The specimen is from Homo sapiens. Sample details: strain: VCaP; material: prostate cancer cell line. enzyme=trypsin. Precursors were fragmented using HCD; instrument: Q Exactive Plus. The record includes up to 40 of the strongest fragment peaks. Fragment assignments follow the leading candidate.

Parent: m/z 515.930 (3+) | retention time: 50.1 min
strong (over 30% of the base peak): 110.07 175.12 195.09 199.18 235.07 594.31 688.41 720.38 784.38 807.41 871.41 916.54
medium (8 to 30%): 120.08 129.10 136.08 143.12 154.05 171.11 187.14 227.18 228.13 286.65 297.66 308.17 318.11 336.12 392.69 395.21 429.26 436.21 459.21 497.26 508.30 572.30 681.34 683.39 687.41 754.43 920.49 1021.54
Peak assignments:
175.12,y1 +R
459.21,y3 +HM(+15.99)
572.30,y4 +L
286.65,y4 2+
784.38,y6 +PD
392.69,y6 2+
871.41,y7 +S
436.21,y7 2+
227.18,b2 +LL
395.21,y3-CH4SO
508.30,y4-CH4SO
720.38,y6-CH4SO
807.41,y7-CH4SO
920.49,y8-CH4SO
1021.54,y9-CH4SO
199.18,a2
318.11,int(SM(+15.99)T-H2O)
336.12,int(SM(+15.99)T)
110.07,imm. H
Potential peptides:
1) LLSM(+15.99)TLSPDLHM(+15.99)R: 0.99
Modifications: oxidation on M4 and oxidation on M12 | Theoretical neutral mass: 1544.7691 Da | Bonds covered: 6 of 12 | Neutral mass: 1544.768 Da | Order taken from the database: S3-L6, P8-D9, H11-M12
Apparently also in the isolation window: GHLLYVALSPGQHR [z=3] - b2 195.09, b3 308.17, y4 497.26, y5 594.31, y6 681.34, b6 683.39, b7 754.43